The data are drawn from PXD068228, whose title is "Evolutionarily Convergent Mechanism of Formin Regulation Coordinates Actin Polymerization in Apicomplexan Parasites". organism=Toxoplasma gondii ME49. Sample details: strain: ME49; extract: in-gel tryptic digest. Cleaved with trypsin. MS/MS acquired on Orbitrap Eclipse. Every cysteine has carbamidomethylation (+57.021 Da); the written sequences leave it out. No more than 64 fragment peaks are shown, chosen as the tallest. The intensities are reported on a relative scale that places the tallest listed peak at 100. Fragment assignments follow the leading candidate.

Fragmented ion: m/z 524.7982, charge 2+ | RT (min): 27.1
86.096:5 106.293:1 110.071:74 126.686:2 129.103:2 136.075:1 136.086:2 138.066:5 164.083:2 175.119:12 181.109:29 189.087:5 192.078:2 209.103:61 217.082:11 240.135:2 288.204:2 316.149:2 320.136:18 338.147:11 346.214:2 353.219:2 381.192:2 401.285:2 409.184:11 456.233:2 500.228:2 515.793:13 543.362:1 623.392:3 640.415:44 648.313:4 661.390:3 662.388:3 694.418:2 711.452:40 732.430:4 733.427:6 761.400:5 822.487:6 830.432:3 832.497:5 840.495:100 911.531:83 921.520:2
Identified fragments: 175.12 -> y1 | 288.20 -> y2 | 401.29 -> y3 | 543.36 -> y5 | 640.42 -> y6 | 711.45 -> y7 | 840.50 -> y8 | 911.53 -> y9 | 209.10 -> b2 | 338.15 -> b3 | 409.18 -> b4 | 648.31 -> b7 | 761.40 -> b8 | 623.39 -> y6-17 | 822.49 -> y8-18 | 320.14 -> b3-18 | 181.11 -> a2 | 515.79 -> precursor-18^2+ | 240.14 -> APA internal | 353.22 -> PAAL internal | 86.10 -> L/I immonium | 110.07 -> H immonium
Proposed sequence: HAEAPAALLR
Certainty: near certain
Formula: C46H77N15O13 | Precursor mass error: -0.6 ppm | Species: Toxoplasma gondii